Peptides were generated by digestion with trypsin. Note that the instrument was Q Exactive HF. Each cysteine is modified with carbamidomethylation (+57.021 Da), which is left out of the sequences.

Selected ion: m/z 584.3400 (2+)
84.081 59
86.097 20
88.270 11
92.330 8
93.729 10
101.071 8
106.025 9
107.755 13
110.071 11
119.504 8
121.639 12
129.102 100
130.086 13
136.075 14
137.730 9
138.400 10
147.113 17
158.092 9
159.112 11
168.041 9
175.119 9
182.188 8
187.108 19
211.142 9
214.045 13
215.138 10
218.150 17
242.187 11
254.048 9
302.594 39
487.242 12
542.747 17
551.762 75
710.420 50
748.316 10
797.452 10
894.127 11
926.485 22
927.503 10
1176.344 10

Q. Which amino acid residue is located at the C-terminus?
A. That is lysine (K).

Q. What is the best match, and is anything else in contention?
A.
#1 KLESPPGLQAK (99%)

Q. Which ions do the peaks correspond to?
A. 147.11 (y1), 218.15 (y2), 710.42 (y7), 797.45 (y8), 242.19 (b2), 129.10 (y1-H2O), 130.09 (y1-NH3), 84.08 (K-NH3 immonium), 86.10 (L/I immonium), 101.07 (Q immonium)

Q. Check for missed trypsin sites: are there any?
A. 1 altogether: after K1.

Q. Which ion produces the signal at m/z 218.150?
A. m/z 218.150 represents y2, namely the last 2 residues (AK), charge 1+.